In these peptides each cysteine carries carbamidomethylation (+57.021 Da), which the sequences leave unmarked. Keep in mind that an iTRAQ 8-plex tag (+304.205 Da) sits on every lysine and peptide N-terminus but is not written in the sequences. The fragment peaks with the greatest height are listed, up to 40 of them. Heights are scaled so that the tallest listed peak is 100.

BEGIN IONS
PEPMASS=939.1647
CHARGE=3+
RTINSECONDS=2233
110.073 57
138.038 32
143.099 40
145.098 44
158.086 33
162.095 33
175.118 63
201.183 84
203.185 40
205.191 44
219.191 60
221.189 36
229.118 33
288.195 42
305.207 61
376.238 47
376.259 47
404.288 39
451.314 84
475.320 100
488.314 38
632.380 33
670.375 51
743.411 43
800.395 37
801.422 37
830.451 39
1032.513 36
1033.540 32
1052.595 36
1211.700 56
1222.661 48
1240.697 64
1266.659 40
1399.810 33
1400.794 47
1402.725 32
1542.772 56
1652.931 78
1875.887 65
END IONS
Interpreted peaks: 175.12 -> y1 | 632.38 -> y6 | 1402.73 -> y13 | 475.32 -> b2 | 743.41 -> b4 | 830.45 -> b5 | 1266.66 -> b9 | 1542.77 -> b11 | 110.07 -> imm H
Best hit: AVMHSHLADFELQGVDELSSVAR
Match probability: 90%
Modifications: only the fixed ones
Formula: C115[13C]7H195N34[15N]O39S
Monoisotopic mass: 2814.4277 Da
Bond coverage: 8 of 22
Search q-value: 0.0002
From protein: Phytochrome (phyB, A0A109NWZ2)
Protein positions: 621-643
Neutral mass: 2814.472 Da

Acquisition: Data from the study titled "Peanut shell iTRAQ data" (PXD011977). Derived from Arachis hypogaea. Experimental condition: run type: fraction series; material: shell; extract: high-pH reversed-phase peptide fraction; itraq channels: mixed treatment conditions. The proteins were cleaved with trypsin. Mass spectrometer used: TripleTOF 5600.